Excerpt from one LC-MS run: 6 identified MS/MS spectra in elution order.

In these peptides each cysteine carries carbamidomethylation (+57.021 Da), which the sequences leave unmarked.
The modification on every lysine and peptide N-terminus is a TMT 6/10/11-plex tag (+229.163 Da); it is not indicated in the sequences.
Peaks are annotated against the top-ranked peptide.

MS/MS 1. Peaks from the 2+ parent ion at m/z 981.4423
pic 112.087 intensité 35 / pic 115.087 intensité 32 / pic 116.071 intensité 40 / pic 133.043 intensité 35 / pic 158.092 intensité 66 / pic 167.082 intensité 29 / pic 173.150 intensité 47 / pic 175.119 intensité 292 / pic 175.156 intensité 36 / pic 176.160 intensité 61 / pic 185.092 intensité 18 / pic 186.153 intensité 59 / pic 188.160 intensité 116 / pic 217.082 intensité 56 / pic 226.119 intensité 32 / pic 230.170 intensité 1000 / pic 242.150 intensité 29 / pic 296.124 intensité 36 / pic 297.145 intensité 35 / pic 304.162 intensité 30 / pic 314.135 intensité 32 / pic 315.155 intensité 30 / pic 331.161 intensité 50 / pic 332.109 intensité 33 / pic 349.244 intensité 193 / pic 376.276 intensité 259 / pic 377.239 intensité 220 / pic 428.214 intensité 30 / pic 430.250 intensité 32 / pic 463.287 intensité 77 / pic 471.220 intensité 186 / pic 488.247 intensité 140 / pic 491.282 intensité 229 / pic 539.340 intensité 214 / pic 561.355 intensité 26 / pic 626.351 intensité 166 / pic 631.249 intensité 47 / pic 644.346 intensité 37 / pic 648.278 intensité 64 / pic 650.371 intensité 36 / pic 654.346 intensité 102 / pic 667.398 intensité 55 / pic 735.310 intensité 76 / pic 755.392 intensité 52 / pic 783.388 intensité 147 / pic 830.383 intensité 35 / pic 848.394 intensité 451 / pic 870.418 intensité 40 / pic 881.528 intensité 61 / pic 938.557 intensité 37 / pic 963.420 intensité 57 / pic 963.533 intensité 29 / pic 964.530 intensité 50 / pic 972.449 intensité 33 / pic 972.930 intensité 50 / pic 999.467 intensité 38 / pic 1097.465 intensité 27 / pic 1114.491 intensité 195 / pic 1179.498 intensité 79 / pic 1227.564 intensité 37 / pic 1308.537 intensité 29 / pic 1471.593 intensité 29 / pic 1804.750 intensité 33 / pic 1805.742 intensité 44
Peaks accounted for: 175.119 [y1 +R]; 304.162 [y2 +E]; 488.247 [y4 +PS]; 648.278 [y5 +C]; 735.310 [y6 +S]; 848.394 [y7 +I]; 963.420 [y8 +D]; 1179.498 [y10 +SE]; 1308.537 [y11 +E]; 1471.593 [y12 +Y]; 377.239 [b1 +F]; 491.282 [b2 +N]; 654.346 [b3 +Y]; 783.388 [b4 +E]; 870.418 [b5 +S]; 999.467 [b6 +E]; 1114.491 [b7 +D]; 1227.564 [b8 +I]; 158.092 [y1-NH3]; 471.220 [y4-NH3]; 631.249 [y5-NH3]; 830.383 [y7-H2O]; 1097.465 [b7-NH3]; 349.244 [a1]; 463.287 [a2]; 626.351 [a3]; 755.392 [a4]; 972.930 [precursor-NH3 2+]; 167.082 [internal-PS-H2O]; 185.092 [internal-PS]; 217.082 [internal-ES]; 296.124 [internal-PSE-H2O]; 314.135 [internal-PSE]; 332.109 [internal-SED]; 112.087 [immonium R-NH3]; 133.043 [immonium C(cam)]; 230.170 [cleaved tag]
Best hit: FNYESEDISCPSER
Certainty: 99%
Lower-ranked matches: -
Formula: C80[13C]4H125N20[15N]O31S
Calculated mass: 1960.8676 Da
Precursor error: +1.3 ppm

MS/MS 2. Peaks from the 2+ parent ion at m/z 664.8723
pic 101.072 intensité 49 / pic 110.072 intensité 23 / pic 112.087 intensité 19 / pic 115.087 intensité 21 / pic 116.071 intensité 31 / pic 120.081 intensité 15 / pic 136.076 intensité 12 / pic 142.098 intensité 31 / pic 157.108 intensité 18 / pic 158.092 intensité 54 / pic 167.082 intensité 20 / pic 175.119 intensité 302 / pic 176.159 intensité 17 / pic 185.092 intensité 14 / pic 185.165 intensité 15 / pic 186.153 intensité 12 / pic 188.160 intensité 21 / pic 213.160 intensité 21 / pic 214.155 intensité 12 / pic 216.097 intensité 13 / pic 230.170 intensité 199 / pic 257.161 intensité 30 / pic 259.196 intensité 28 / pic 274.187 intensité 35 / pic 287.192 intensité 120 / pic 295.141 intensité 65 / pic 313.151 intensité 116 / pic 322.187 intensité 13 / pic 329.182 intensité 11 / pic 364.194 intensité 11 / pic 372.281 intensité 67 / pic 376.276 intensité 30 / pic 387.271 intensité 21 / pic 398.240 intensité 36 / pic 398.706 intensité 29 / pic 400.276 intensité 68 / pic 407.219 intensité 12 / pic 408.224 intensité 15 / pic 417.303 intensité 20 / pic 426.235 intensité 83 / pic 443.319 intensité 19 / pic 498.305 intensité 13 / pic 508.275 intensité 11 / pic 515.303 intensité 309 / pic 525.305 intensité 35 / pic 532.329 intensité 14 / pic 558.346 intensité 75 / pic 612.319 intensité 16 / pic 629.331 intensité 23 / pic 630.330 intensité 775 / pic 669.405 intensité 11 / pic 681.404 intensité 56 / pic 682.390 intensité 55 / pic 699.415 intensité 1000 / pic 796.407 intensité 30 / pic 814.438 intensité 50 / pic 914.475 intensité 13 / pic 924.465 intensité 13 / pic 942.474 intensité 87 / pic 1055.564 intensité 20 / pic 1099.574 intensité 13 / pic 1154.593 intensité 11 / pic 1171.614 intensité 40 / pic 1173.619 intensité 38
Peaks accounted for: 175.119 [y1 +R]; 274.187 [y2 +V]; 387.271 [y3 +I]; 699.415 [y6 +PSQ]; 814.438 [y7 +D]; 287.192 [b1 +G]; 400.276 [b2 +L]; 515.303 [b3 +D]; 630.330 [b4 +D]; 942.474 [b7 +PSQ]; 1055.564 [b8 +I]; 157.108 [y1-H2O]; 158.092 [y1-NH3]; 257.161 [y2-NH3]; 498.305 [y4-NH3]; 681.404 [y6-H2O]; 682.390 [y6-NH3]; 612.319 [b4-H2O]; 796.407 [b6-H2O]; 924.465 [b7-H2O]; 259.196 [a1]; 372.281 [a2]; 914.475 [a7]; 167.082 [internal-PS-H2O]; 185.092 [internal-PS]; 185.165 [internal-IV-CO]; 213.160 [internal-IV]; 216.097 [internal-SQ]; 295.141 [internal-PSQ-H2O]; 313.151 [internal-PSQ]; 329.182 [internal-SQI]; 426.235 [internal-PSQI]; 525.305 [internal-PSQIV]; 101.072 [immonium Q]; 112.087 [immonium R-NH3]; 230.170 [cleaved tag]
Best hit: GLDDPSQIVR
Certainty: 99%
Lower-ranked matches: -
Formula: C54[13C]4H98N15[15N]O19
Calculated mass: 1327.7299 Da
Precursor error: +0.1 ppm

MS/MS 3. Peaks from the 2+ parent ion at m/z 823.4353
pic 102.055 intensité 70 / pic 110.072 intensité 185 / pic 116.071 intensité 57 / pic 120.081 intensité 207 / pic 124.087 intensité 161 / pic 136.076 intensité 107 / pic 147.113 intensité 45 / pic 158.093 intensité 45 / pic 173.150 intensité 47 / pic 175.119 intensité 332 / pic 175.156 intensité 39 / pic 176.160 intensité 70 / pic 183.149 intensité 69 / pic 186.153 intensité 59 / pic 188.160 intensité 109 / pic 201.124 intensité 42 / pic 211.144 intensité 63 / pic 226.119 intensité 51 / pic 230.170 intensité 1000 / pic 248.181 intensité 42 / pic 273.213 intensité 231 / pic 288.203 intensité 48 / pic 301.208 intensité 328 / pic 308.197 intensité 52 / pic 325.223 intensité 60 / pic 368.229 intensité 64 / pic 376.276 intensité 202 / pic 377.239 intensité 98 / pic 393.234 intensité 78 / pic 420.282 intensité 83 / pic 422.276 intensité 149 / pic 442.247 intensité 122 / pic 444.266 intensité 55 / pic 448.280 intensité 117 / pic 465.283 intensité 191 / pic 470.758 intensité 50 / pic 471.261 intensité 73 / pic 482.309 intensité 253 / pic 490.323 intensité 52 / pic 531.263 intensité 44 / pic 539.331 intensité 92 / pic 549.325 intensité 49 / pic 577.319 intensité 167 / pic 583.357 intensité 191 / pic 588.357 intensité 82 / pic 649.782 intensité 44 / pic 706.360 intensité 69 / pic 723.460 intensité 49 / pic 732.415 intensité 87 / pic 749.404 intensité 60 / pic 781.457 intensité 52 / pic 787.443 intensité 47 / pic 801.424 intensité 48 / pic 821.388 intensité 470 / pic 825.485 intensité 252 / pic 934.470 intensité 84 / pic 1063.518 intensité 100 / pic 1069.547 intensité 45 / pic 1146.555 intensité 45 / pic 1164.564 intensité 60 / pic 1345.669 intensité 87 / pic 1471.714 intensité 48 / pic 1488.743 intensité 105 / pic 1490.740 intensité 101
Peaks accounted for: 175.119 [y1 +R]; 288.203 [y2 +I]; 482.309 [y4 +PP]; 583.357 [y5 +T]; 825.485 [y7 +IE]; 470.758 [y8 2+ +D]; 1069.547 [y9 +E]; 1345.669 [y11 +FE]; 301.208 [b1 +A]; 448.280 [b2 +F]; 577.319 [b3 +E]; 706.360 [b4 +E]; 821.388 [b5 +D]; 934.470 [b6 +I]; 1063.518 [b7 +E]; 1164.564 [b8 +T]; 158.093 [y1-NH3]; 368.229 [y3-NH3]; 465.283 [y4-NH3]; 1146.555 [b8-H2O]; 273.213 [a1]; 420.282 [a2]; 549.325 [a3]; 183.149 [internal-PI-CO]; 211.144 [internal-PI]; 308.197 [internal-PPI]; 102.055 [immonium E]; 120.081 [immonium F]; 230.170 [cleaved tag]
Best hit: AFEEDIETPPIR
Certainty: 99%
Lower-ranked matches: -
Formula: C71[13C]4H117N16[15N]O24
Calculated mass: 1644.8562 Da
Precursor error: -0.1 ppm

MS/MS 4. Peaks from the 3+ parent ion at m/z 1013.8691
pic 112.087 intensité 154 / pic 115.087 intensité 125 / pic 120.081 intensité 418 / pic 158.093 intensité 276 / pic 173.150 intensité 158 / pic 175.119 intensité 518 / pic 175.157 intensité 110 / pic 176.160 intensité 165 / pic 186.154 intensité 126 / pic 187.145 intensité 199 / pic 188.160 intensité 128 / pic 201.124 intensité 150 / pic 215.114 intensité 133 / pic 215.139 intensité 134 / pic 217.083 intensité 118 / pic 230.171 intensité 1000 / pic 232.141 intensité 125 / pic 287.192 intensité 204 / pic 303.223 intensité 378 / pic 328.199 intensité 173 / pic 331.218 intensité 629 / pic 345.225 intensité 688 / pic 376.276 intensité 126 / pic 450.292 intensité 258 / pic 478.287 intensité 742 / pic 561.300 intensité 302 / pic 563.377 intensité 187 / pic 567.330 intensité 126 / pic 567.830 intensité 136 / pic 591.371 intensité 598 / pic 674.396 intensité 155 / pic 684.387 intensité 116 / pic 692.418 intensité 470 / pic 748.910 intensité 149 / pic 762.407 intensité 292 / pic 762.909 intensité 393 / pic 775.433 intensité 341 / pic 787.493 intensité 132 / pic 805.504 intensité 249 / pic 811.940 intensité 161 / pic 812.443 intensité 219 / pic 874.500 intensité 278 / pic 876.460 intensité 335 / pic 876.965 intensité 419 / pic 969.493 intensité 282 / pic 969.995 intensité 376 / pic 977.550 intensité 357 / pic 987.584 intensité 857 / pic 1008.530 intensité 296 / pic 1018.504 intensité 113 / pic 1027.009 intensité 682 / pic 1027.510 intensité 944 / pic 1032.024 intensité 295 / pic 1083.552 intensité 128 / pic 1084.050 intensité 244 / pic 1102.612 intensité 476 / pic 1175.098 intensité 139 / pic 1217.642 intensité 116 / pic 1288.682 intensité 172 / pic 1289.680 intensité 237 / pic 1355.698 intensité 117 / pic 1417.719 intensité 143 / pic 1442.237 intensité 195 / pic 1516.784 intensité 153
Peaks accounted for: 175.119 [y1 +R]; 232.141 [y2 +G]; 345.225 [y3 +L]; 561.300 [y5 +SE]; 775.433 [y7 +TI]; 874.500 [y8 +V]; 987.584 [y9 +L]; 1102.612 [y10 +D]; 1217.642 [y11 +D]; 1288.682 [y12 +A]; 1417.719 [y13 +E]; 1516.784 [y14 +V]; 1032.024 [y18 2+]; 331.218 [b1 +T]; 478.287 [b2 +F]; 591.371 [b3 +I]; 692.418 [b4 +T]; 805.504 [b5 +I]; 977.550 [b7 +GD]; 567.330 [b8 2+ +R]; 762.407 [b11 2+ +NFE]; 811.940 [b12 2+ +V]; 876.460 [b13 2+ +E]; 969.493 [b15 2+ +AD]; 1027.009 [b16 2+ +D]; 1083.552 [b17 2+ +L]; 158.093 [y1-NH3]; 215.114 [y2-NH3]; 328.199 [y3-NH3]; 787.493 [b5-H2O]; 1018.504 [b16-NH3 2+]; 1175.098 [b19-NH3 2+]; 303.223 [a1]; 450.292 [a2]; 563.377 [a3]; 187.145 [internal-IT-CO]; 201.124 [internal-VT]; 215.139 [internal-IT]; 217.083 [internal-SE]; 112.087 [immonium R-NH3]; 120.081 [immonium F]; 230.171 [cleaved tag]; 567.830 [b8 2+ isotope]; 762.909 [b11 2+ isotope]; 812.443 [b12 2+ isotope]; 876.965 [b13 2+ isotope]; 969.995 [b15 2+ isotope]; 1027.510 [b16 2+ isotope]; 1084.050 [b17 2+ isotope]; 1289.680 [y12 isotope]
Best hit: TFITIGDRNFEVEADDLVTISELGR
Certainty: 99%
Lower-ranked matches: -
Formula: C131[13C]4H216N33[15N]O45
Calculated mass: 3038.5763 Da
Precursor error: +3.0 ppm

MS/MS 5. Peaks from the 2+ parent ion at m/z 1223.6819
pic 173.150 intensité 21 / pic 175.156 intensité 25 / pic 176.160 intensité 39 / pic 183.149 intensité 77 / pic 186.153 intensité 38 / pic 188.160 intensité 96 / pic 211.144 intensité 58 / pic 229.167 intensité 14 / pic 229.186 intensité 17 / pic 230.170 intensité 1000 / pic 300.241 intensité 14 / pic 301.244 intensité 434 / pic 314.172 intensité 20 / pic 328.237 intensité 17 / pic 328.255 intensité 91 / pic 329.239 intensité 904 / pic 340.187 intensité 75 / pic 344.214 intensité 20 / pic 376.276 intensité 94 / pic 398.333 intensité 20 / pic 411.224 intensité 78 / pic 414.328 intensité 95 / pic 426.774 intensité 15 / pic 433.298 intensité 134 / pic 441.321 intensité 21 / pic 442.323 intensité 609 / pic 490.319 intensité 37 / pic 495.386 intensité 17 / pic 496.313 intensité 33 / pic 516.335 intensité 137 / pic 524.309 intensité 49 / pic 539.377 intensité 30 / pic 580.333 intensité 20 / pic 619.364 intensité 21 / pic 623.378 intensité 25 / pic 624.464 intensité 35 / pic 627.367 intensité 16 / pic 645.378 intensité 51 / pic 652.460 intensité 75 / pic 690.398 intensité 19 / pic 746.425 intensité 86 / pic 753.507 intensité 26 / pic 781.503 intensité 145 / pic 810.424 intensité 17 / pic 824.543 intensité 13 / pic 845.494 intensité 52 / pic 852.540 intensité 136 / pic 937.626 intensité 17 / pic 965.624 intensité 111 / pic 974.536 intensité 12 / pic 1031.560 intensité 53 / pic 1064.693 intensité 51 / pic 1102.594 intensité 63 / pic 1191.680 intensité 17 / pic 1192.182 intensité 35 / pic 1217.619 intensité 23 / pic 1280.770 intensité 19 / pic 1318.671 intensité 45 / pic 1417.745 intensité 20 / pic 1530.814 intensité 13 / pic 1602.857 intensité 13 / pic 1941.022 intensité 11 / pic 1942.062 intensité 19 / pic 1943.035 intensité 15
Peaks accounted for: 376.276 [y1 +K]; 433.298 [y2 +G]; 580.333 [y3 +M[+15.9949]]; 810.424 [y5 +TE]; 329.239 [b1 +V]; 442.323 [b2 +L]; 539.377 [b3 +P]; 652.460 [b4 +L]; 781.503 [b5 +E]; 852.540 [b6 +A]; 965.624 [b7 +L]; 1064.693 [b8 +V]; 1280.770 [b10 +TD]; 516.335 [y3-CH4SO]; 645.378 [y4-CH4SO]; 746.425 [y5-CH4SO]; 845.494 [y6-CH4SO]; 974.536 [y7-CH4SO]; 1031.560 [y8-CH4SO]; 1102.594 [y9-CH4SO]; 1217.619 [y10-CH4SO]; 1318.671 [y11-CH4SO]; 1417.745 [y12-CH4SO]; 1530.814 [y13-CH4SO]; 301.244 [a1]; 414.328 [a2]; 624.464 [a4]; 753.507 [a5]; 824.543 [a6]; 937.626 [a7]; 1191.680 [precursor-CH4SO 2+]; 183.149 [internal-LP-CO]; 211.144 [internal-LP]; 314.172 [internal-LEA]; 340.187 [internal-PLE]; 411.224 [internal-PLEA]; 524.309 [internal-PLEAL]; 623.378 [internal-PLEALV]; 230.170 [cleaved tag]; 1192.182 [precursor-CH4SO 2+ isotope]
Best hit: VLPLEALVTDAGEVTEM[+15.9949]GK
Certainty: 99%
Lower-ranked matches: -
Formula: C102[13C]8H186N22[15N]2O35S
Calculated mass: 2445.3442 Da
Precursor error: +2.1 ppm

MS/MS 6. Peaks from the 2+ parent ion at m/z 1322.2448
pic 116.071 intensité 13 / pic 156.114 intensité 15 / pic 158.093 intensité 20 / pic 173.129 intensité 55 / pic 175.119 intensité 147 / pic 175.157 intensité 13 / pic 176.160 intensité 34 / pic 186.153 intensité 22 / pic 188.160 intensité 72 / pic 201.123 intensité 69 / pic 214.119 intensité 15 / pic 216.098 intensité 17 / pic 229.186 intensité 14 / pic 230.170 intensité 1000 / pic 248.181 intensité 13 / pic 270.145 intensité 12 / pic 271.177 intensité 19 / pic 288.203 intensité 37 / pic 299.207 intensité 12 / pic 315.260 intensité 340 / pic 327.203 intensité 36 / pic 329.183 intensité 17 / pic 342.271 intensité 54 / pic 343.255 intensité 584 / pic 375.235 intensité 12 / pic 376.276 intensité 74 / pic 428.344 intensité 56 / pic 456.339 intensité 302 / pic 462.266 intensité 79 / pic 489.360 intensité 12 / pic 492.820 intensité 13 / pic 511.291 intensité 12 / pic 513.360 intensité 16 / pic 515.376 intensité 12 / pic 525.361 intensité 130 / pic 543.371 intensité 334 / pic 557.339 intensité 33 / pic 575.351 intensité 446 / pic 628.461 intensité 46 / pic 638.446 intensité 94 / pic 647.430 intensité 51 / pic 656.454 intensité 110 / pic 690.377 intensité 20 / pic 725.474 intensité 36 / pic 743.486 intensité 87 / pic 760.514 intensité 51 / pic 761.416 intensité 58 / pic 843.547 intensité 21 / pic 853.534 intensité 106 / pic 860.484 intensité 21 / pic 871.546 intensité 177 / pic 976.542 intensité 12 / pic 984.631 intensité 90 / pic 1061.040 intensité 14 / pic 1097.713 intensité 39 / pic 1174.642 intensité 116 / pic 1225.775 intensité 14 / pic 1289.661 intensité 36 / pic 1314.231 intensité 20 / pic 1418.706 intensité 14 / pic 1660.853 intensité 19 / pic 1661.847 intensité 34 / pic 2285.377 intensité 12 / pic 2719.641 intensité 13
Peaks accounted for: 175.119 [y1 +R]; 288.203 [y2 +L]; 375.235 [y3 +S]; 462.266 [y4 +S]; 575.351 [y5 +L]; 690.377 [y6 +D]; 761.416 [y7 +A]; 860.484 [y8 +V]; 1174.642 [y11 +SLN]; 1289.661 [y12 +D]; 1418.706 [y13 +E]; 343.255 [b1 +I]; 456.339 [b2 +I]; 543.371 [b3 +S]; 656.454 [b4 +L]; 743.486 [b5 +S]; 871.546 [b6 +Q]; 984.631 [b7 +L]; 1097.713 [b8 +L]; 1225.775 [b9 +Q]; 158.093 [y1-NH3]; 271.177 [y2-NH3]; 557.339 [y5-H2O]; 525.361 [b3-H2O]; 638.446 [b4-H2O]; 725.474 [b5-H2O]; 853.534 [b6-H2O]; 315.260 [a1]; 428.344 [a2]; 515.376 [a3]; 628.461 [a4]; 843.547 [a6]; 173.129 [internal-IS-CO]; 201.123 [internal-IS]; 214.119 [internal-NV]; 216.098 [internal-SQ]; 327.203 [internal-LNV]; 329.183 [internal-LSQ]; 230.170 [cleaved tag]
Best hit: IISLSQLLQEDSLNVADLSSLR
Certainty: 99%
Lower-ranked matches: -
Formula: C112[13C]4H200N29[15N]O39
Calculated mass: 2642.4694 Da
Precursor error: +2.2 ppm

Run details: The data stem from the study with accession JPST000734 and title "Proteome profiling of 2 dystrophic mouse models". The sample was obtained from Mus musculus. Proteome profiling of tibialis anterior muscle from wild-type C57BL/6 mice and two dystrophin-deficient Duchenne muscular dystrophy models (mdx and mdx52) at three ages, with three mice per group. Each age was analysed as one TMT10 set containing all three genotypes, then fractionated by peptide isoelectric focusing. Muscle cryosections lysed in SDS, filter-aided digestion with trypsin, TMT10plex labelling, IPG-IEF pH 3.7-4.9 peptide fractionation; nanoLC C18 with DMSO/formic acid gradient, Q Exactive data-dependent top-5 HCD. The sample: strain: C57BL/6 background; material: tibialis anterior muscle; health: mixed: healthy and Duchenne muscular dystrophy models; multiplexed genotypes: wild type, mdx, mdx52 (3 mice each); fraction: IEF fraction 18. Peptides were generated by digestion with trypsin. MS instrument: Q Exactive | fragmentation: HCD.